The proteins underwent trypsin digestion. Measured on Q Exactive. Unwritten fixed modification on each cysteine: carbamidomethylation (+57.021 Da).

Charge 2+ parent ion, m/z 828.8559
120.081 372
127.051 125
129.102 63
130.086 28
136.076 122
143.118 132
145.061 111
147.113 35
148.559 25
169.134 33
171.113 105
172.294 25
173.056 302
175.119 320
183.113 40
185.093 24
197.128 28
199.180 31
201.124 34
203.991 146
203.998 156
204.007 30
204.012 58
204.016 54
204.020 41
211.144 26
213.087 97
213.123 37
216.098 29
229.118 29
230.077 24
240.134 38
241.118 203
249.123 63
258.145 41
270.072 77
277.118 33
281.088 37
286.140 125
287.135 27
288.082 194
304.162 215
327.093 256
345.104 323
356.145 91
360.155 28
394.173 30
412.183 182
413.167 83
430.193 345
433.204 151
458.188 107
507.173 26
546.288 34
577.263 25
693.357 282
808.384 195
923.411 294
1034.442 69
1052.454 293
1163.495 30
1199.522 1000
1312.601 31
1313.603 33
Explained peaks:
* 175.119 = y1
* 304.162 = y2
* 433.204 = y3
* 546.288 = y4
* 693.357 = y5
* 808.384 = y6
* 923.411 = y7
* 1052.454 = y8
* 1199.522 = y9
* 1312.601 = y10
* 173.056 = b2
* 288.082 = b3
* 345.104 = b4
* 458.188 = b5
* 287.135 = y2-17
* 1034.442 = y8-18
* 270.072 = b3-18
* 327.093 = b4-18
* 145.061 = a2
* 430.193 = a5
* 143.118 = int. GI-28
* 171.113 = int. GI
* 249.123 = int. FE-28
* 277.118 = int. FE
* 286.140 = int. DGI
* 507.173 = int. FEDD
* 120.081 = imm(F)
* 1313.603 = y10 13C
Proposed peptide: GDDGIFEDDFIEER
Certainty: 0.99
Mods: none
Formula: C71H101N17O29
Theoretical neutral mass: 1655.6951 Da
Error: +1.3 ppm
Bonds covered: 12 of 13
Neutral mass: 1655.697 Da